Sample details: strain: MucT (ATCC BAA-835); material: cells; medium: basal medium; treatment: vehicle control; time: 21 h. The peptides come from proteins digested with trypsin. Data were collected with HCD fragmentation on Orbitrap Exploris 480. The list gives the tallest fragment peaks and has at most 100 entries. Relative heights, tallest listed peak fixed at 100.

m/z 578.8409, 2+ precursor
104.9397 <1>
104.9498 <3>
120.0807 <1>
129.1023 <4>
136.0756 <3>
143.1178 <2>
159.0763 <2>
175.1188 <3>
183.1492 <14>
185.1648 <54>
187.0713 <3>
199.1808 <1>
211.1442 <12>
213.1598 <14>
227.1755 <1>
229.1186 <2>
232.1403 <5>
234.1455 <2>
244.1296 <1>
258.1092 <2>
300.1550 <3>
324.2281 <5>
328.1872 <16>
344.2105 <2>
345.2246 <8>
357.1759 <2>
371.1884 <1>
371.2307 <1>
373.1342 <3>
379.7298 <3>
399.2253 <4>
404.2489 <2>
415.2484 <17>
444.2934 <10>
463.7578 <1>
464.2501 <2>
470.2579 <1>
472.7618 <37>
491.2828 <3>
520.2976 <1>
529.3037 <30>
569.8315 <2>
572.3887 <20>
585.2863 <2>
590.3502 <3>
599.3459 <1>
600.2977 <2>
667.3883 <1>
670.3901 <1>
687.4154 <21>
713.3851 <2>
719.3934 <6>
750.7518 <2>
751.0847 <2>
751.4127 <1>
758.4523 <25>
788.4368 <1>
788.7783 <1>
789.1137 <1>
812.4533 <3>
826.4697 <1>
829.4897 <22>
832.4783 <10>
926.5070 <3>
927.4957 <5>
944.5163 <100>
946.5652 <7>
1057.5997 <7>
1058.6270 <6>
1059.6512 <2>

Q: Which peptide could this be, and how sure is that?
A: IVRQTDVLGR, probability 90%

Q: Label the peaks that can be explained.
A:
* 175.1188 = y1
* 185.1648 = a2
* 213.1598 = b2
* 232.1403 = y2
* 328.1872 = internal DVL
* 345.2246 = y3
* 444.2934 = y4
* 463.7578 = y8-18(2+)
* 464.2501 = y8-17(2+)
* 472.7618 = y8(2+)
* 569.8315 = parent-18(2+)
* 713.3851 = b6
* 788.4368 = y7
* 812.4533 = b7
* 926.5070 = y8-18
* 927.4957 = y8-17
* 944.5163 = y8

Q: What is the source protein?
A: YD repeat protein (Amuc_1143, B2UR84), residues 862 to 871.